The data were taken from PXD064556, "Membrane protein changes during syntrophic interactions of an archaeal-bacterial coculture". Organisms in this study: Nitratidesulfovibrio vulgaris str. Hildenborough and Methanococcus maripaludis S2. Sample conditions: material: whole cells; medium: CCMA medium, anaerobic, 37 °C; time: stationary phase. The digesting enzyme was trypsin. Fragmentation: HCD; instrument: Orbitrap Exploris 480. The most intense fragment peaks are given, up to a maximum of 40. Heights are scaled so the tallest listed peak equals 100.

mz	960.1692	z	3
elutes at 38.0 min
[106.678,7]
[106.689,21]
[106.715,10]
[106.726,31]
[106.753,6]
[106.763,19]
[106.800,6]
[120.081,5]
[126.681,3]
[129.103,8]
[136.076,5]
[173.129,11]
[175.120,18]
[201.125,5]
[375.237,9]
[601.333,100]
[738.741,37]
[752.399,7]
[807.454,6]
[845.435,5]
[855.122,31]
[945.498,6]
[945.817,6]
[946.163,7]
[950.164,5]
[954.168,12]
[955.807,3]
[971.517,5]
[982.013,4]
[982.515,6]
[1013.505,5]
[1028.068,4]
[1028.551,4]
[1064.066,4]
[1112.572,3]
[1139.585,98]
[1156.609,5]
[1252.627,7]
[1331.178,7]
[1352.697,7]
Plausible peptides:
1. SIDSFDAALLRGEGAFVVSARDPETVR - 0.60
Observed mass: 2877.486 Da
Marked peaks: 120.081 F immonium, 173.129 a2, 175.120 y1, 201.125 b2, 375.237 y3, 601.333 y5, 752.399 y14 2+, 845.435 y16 2+, 855.122 y24 3+, 954.168 prec-H2O 3+, 971.517 y18-NH3 2+, 1013.505 y9-NH3, 1028.068 y19-NH3 2+, 1112.572 y10-NH3, 1139.585 b22 2+, 1156.609 y22-NH3 2+, 1252.627 b24 2+, 1331.178 y25-NH3 2+, 1352.697 b26 2+